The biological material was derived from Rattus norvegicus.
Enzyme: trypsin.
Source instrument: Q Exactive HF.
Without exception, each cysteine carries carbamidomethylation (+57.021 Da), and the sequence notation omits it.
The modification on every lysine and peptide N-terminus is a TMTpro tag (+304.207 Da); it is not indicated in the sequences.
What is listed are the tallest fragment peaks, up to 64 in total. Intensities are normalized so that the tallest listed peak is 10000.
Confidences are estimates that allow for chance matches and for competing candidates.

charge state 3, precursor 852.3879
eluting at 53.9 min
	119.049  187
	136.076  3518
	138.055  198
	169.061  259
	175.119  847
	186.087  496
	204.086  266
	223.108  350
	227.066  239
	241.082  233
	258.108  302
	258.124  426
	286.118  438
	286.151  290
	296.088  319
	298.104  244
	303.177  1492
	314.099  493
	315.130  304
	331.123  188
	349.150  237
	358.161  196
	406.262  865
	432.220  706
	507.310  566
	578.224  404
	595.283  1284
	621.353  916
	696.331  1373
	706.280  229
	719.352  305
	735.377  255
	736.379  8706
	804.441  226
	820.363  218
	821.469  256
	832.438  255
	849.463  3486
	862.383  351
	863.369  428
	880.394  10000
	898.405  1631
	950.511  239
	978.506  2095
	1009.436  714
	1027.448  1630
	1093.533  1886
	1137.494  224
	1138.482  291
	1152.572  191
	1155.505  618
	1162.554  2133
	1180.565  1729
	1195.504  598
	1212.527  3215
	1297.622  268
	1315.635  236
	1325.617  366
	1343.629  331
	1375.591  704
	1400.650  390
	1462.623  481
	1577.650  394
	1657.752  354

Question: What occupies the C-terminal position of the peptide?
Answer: It is arginine (R).

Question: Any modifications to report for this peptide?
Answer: Yes (oxidation on W13).

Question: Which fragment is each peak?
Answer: y1 +R at 175.12, y2 +Q at 303.18, y3 +E at 432.22, y4 +Y at 595.28, y5 +T at 696.33, y6 +W(+15.99) at 898.41, y7 +E at 1027.45, y8 +Q at 1155.51, y9 +G at 1212.53, y10 +Y at 1375.59, y11 +S at 1462.62, y12 +D at 1577.65, b1 +T at 406.26, b2 +T at 507.31, b3 +N at 621.35, b4 +D at 736.38, b5 +L at 849.46, b6 +E at 978.51, b7 +D at 1093.53, b8 +S at 1180.57, b9 +Y at 1343.63, b10 +G at 1400.65, b12 +QE at 1657.75, y2-NH3 at 286.15, y6-H2O at 880.39, y7-H2O at 1009.44, y8-H2O at 1137.49, y8-NH3 at 1138.48, y9-NH3 at 1195.50, b4-NH3 at 719.35, b5-NH3 at 832.44, b8-H2O at 1162.55, b9-H2O at 1325.62, a5 at 821.47, a6 at 950.51, a8 at 1152.57, a9 at 1315.64, GQ internal at 186.09, QE internal at 258.11, GQE internal at 315.13, TND internal at 331.12, YGQ internal at 349.15, DLE internal at 358.16, immonium Y at 136.08

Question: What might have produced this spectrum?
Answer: TTNDLEDSYGQEW(+15.99)TYEQR, 0.90

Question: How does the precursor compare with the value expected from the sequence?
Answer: The calculated m/z is 852.3880, so the error is -0.1 ppm.

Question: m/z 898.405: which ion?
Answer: At m/z 898.405 the ion is y6, which denotes the last 6 residues (WTYEQR), charge 1+.

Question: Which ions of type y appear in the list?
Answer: y1, y2, y3, y4, y5, y6, y7, y8, y9, y10, y11 and y12.